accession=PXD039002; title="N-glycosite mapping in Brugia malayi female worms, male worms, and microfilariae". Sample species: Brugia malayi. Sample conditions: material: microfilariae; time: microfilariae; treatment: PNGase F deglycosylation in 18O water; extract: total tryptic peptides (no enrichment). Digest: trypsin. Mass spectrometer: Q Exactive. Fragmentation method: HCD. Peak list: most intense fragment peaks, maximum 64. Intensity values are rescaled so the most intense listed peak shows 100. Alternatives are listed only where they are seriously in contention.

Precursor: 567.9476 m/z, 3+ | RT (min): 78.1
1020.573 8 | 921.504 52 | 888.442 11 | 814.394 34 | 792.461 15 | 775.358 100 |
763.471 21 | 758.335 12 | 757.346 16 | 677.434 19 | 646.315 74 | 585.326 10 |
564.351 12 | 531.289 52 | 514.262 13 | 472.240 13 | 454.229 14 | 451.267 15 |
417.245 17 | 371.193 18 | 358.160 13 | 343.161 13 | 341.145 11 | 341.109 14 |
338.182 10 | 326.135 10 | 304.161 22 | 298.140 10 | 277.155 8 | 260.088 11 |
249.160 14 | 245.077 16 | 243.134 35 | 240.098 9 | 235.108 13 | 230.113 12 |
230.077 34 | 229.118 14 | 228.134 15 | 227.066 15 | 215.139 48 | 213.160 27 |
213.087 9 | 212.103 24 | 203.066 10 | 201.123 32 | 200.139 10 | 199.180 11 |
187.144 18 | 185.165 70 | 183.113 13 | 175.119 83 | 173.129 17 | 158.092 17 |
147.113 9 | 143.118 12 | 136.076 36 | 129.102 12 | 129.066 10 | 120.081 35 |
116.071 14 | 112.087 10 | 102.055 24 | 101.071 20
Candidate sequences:
- LEQTLNDLEDNLER - confident
Modifications: none
Formula: C70H116N20O29
Precursor mass error: -0.4 ppm
Intensity explained: 60%
Bonds covered: 11 of 13
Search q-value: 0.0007
Order taken from the database: L1-E2, N6-D7
Marked peaks:
immonium Q 101.071
immonium E 102.055
immonium R-NH3 112.087
y1-NH3 158.092
y1 175.119
internal LN-CO 200.139
internal DL-CO 201.123
internal QT-H2O 212.103
a2 215.139
internal ED-H2O 227.066
internal LN 228.134
internal DL 229.118
internal ND 230.077
internal QT 230.113
b2 243.134
internal ED 245.077
y2 304.161
internal LND 343.161
internal DLE 358.160
b3 371.193
y3 417.245
b4-H2O 454.229
b4 472.240
y4-NH3 514.262
y4 531.289
b5 585.326
y5 646.315
y6-H2O 757.346
y6-NH3 758.335
y6 775.358
b7 814.394
y7 888.442